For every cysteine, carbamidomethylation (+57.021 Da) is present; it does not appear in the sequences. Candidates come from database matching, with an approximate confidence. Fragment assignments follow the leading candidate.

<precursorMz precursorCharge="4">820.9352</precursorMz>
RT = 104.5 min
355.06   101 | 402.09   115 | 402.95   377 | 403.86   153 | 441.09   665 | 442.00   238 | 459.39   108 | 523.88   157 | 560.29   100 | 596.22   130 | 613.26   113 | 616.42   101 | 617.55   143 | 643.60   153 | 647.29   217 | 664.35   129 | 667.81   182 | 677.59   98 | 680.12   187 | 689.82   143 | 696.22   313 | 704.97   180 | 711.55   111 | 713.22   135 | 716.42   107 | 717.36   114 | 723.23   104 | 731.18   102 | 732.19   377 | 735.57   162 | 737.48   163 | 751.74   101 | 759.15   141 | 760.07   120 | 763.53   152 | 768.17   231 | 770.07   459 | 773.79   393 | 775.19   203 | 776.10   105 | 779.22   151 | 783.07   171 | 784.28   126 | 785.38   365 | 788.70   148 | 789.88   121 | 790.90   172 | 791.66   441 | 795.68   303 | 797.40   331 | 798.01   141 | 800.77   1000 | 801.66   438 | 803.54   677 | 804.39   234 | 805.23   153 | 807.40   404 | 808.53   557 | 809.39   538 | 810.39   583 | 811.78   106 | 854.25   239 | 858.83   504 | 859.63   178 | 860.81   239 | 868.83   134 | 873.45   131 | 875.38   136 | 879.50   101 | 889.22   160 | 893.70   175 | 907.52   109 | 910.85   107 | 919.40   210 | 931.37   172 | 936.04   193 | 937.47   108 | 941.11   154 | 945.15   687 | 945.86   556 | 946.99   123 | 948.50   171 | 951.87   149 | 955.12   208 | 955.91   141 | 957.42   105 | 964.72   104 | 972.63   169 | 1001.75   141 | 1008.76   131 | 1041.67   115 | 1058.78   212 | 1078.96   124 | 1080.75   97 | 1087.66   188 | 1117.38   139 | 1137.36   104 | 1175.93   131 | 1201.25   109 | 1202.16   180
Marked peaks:
459.39	y4
560.29	y5
945.15	y16++
1001.75	y17++
1058.78	y18++
664.35	b7
808.53	b9
696.22	b15++
Peptide call: SAASYALGSISVGNLPEYLPFVLQEITSQPK as its M+1 isotope, 70%
Precursor neutral mass: 3279.712 Da (M+1 peak)

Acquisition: Proteins were subjected to digestion with trypsin. The data were collected using CID fragmentation. Fragment tolerance: 0.5 m/z.